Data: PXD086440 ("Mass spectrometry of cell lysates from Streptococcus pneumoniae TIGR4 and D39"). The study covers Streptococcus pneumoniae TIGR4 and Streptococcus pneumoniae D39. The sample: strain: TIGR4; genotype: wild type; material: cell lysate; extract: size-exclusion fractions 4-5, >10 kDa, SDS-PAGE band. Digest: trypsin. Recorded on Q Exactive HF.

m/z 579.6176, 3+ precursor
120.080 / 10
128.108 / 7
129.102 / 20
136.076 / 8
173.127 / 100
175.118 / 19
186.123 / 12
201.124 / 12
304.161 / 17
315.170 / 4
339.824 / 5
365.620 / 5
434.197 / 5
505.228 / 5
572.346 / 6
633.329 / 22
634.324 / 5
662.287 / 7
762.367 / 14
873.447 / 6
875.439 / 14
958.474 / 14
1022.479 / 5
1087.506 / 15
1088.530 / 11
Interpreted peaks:
y1 +R	175.118
y2 +E	304.161
y5 +SLE	633.329
y6 +E	762.367
y7 +I	875.439
y8 +M[+15.9949]	1022.479
b2 +SI	201.124
b9-NH3	958.474
b10-NH3	1087.506
a2	173.127
internal GK	186.123
Proposed sequence: SIAEGKEM[+15.9949]IESLEER
Confidence: 99%
Formula: C71H121N19O29S
Matched intensity: 70%
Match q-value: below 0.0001
Source protein: DNA-directed RNA polymerase subunit beta' (rpoC, Q04IK7)
Residues: 828-842
Taxon: Streptococcus pneumoniae